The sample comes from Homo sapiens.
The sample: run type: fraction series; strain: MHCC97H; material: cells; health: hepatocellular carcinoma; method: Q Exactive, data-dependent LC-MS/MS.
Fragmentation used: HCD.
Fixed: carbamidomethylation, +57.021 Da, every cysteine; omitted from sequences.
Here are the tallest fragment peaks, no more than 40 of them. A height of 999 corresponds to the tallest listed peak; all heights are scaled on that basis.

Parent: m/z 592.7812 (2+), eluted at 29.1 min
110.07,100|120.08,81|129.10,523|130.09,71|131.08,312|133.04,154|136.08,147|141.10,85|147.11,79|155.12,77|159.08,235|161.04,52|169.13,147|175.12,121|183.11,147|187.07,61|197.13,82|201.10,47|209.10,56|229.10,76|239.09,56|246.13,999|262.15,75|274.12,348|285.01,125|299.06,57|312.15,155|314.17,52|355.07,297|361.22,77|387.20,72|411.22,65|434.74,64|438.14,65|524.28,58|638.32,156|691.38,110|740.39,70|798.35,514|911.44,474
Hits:
1) CLICNYVSR [secure, 99%]
PTMs: only the fixed ones
Theoretical neutral mass: 1183.5478 Da
Precursor mass error: +0.0 ppm
Intensity explained: 50%
Backbone bonds with an ion: 7 of 8
From protein: Replication factor C subunit 4 (RFC4, P35249)
Position in protein: 177-185
Order taken from the database: C1-L2
Identified fragments: 175.12 -> y1, 262.15 -> y2, 361.22 -> y3, 524.28 -> y4, 638.32 -> y5, 798.35 -> y6, 911.44 -> y7, 274.12 -> b2, 387.20 -> b3, 133.04 -> a1, 246.13 -> a2, 438.14 -> int(CNY), 136.08 -> immonium Y